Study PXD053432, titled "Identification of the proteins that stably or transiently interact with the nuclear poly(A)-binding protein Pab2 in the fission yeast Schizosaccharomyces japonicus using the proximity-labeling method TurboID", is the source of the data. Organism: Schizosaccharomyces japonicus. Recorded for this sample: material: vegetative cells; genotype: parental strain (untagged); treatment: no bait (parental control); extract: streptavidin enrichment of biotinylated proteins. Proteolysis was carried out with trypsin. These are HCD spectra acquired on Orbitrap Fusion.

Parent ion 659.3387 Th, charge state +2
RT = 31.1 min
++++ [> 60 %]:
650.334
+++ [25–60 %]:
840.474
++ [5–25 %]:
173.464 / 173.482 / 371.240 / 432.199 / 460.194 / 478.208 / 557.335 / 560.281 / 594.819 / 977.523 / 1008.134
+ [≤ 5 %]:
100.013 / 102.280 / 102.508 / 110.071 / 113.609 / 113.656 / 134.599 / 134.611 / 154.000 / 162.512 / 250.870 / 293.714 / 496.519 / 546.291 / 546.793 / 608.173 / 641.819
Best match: EPNHPWSVPVR
Posterior probability: 0.99
Calculated mass: 1316.6626 Da; Explained intensity: 71%; Bonds covered: 6 of 10; Source protein: Branched-chain-amino-acid aminotransferase (eca39, B6K620); Protein positions: 396-406; Protein's organism: Schizosaccharomyces japonicus; Precursor neutral mass: 1316.663 Da; Order taken from the database: P5-W6, S7-V8, P9-R11
Fragment matches:
650.334	p-18(2+)
840.474	y7
460.194	b4-18
594.819	y10(2+)
371.240	y3
557.335	y5
478.208	b4
977.523	y8
546.793	y9(2+)+i
546.291	y9(2+)
110.071	imm. H